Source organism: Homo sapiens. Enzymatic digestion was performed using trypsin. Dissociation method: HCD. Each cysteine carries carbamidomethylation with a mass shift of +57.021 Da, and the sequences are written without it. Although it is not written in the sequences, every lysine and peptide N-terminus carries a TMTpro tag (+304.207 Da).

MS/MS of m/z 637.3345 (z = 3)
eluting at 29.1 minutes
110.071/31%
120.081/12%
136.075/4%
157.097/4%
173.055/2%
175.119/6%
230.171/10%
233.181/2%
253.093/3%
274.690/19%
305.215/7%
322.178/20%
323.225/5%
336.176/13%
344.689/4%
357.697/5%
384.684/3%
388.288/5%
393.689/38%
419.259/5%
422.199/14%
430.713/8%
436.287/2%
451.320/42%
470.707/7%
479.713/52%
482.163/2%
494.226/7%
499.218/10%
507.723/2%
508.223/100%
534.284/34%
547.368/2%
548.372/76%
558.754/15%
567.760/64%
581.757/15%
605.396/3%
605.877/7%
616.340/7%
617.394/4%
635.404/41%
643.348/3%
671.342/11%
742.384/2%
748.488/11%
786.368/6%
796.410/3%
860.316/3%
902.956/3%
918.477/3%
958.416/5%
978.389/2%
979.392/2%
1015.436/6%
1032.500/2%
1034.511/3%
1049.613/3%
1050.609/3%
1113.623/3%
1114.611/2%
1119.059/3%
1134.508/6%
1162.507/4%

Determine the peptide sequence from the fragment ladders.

Given a precursor m/z of 637.3345 and a charge of 3+, the neutral mass equals 1908.982 Da.

y series, reading in from the C-terminus, initial value water plus a proton (19.018):
y1 451.320: +432.302 = K(+304.21)
y2 548.372: +97.052 = P
y3 635.404: +87.032 = S
y4 748.488: +113.084 = L/I
Taking the last y ion from MH+ leaves 1161.50 = an open gap

b ladder from the N-terminus, baseline proton = 1.007:
b1 419.259: +418.252 = N with the terminal +304.21
b2 534.284: +115.025 = D
b3 671.342: +137.058 = H
b4 786.368: +115.026 = D
b6 958.416: +172.048 = a gap that fits D + G (order open)
b7 1015.436: +57.020 = G
b8 1162.507: +147.071 = F

What the steps support is NDHD[gap 172.048]GFLSPK; they leave the rest open. Each L may be isoleucine.

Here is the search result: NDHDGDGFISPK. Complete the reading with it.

- GD: calculated 172.048, observed 172.048
Peptide mass: 1908.983 Da (calculated).

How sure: confident, 99%
What each peak is: {"110.07": "imm. H", "120.08": "imm. F", "173.06": "DG internal", "253.09": "DH internal", "274.69": "y2++", "305.22": "whole tag", "336.18": "b3++", "384.68": "b4-H2O++", "393.69": "b4++", "419.26": "b1", "422.20": "b5++", "451.32": "y1", "470.71": "b6-H2O++", "479.71": "b6++", "499.22": "b7-H2O++", "508.22": "b7++", "534.28": "b2", "548.37": "y2", "581.76": "b8++", "617.39": "y3-H2O", "635.40": "y3", "643.35": "a3", "671.34": "b3", "748.49": "y4", "786.37": "b4", "958.42": "b6", "1015.44": "b7", "1134.51": "a8", "1162.51": "b8"}